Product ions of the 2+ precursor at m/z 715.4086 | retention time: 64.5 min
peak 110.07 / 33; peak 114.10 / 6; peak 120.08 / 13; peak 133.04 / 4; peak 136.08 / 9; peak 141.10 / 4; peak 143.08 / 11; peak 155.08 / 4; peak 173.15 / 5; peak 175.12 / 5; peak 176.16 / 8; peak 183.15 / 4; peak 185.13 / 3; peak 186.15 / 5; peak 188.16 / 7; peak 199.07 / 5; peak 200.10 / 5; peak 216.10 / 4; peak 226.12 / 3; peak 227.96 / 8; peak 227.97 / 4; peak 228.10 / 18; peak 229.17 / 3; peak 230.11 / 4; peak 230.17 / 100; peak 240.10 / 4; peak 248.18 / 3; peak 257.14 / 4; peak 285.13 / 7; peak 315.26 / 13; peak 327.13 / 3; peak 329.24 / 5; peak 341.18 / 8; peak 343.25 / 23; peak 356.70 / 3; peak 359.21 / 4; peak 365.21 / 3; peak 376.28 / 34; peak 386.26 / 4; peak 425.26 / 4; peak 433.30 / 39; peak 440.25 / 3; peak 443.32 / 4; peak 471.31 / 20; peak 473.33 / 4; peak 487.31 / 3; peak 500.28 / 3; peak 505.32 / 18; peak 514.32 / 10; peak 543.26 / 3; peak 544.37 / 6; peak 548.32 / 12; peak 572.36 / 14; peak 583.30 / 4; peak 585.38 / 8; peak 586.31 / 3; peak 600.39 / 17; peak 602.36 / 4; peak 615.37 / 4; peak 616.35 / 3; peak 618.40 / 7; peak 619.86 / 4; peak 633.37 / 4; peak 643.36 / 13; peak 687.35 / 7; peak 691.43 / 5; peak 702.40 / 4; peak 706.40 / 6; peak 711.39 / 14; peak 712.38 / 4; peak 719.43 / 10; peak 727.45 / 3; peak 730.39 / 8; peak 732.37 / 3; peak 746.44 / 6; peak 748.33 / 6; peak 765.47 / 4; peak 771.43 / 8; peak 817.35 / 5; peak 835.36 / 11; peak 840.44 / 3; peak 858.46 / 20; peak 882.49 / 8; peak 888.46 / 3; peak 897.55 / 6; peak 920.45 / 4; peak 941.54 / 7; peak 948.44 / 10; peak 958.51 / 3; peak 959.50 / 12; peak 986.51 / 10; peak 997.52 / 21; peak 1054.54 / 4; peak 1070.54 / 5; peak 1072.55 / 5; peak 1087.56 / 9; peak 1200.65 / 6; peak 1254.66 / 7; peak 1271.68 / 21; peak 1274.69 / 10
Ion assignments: {"y1": 376.28, "y2": 433.30, "y3": 548.32, "y4": 711.39, "y5": 858.46, "y6": 959.50, "y7": 1087.56, "b1": 343.25, "b2": 471.31, "b3": 572.36, "b4": 719.43, "b5": 882.49, "b6": 997.52, "b7": 1054.54, "y5-H2O": 840.44, "y7-NH3": 1070.54, "b4-NH3": 702.40, "a1": 315.26, "a2": 443.32, "a3": 544.37, "a4": 691.43, "precursor-H2O++": 706.40, "immonium F": 120.08, "immonium Y": 136.08, "whole tag": 230.17}
Best match: (tmt)-LQTFYDGK(tmt)
Confidence: firm, 99%
Modified residues: a TMT 6/10/11-plex tag on the N-terminus and a TMT 6/10/11-plex tag on K8; Molecular formula: C61[13C]8H106N12[15N]2O18; Monoisotopic mass: 1428.8019 Da; Error: +0.5 ppm; Backbone bonds with an ion: 7 of 7; Protein's organism: Drosophila melanogaster; Observed mass: 1428.803 Da

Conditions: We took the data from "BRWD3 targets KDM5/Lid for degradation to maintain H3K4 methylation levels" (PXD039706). The sample comes from Drosophila melanogaster. The sample: material: embryos; time: 18-24 h after egg laying; extract: anti-HA immunoprecipitation; mixed conditions: BRWD3-HA IP and Oregon-R control IP, 3 replicates each. The proteins were cleaved with trypsin. Mass spectrometer Orbitrap Fusion, fragmentation HCD.